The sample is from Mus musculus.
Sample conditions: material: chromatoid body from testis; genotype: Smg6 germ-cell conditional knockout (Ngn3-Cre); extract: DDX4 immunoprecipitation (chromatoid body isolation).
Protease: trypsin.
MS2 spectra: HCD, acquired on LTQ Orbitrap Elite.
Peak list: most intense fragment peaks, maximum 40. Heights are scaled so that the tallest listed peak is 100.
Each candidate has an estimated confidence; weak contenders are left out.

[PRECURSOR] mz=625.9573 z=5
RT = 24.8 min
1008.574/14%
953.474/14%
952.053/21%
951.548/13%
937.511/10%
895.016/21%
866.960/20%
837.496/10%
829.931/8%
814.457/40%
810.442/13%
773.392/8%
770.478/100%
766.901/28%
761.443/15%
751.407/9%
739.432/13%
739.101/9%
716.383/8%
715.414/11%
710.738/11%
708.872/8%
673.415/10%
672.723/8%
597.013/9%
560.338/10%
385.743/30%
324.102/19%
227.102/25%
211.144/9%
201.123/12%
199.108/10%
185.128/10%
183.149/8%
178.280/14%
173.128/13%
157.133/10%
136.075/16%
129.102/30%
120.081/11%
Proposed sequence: IAIQHLDKISDKVLVDINNPEPLIQTAK
Probability: 90%
Molecular formula: C140H237N37O43 | Calculated monoisotopic mass: 3124.7496 Da | Mass error: +0.2 ppm | Explained intensity: 56% | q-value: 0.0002 | Source protein: T-complex protein 1 subunit epsilon (Cct5, P80316)
Peak assignments:
560.338  y5
673.415  y6
770.478  y7
385.743  y7++
185.128  b2
837.496  b15++
895.016  b16++
597.013  b16+++
951.548  b17++
1008.574  b18++
672.723  b18+++
710.738  b19+++
129.102  y1-H2O
201.123  y2-NH3
157.133  a2
183.149  internal PL-CO
199.108  internal PE-CO
211.144  internal PL
227.102  internal PE
952.053  b17++ isotope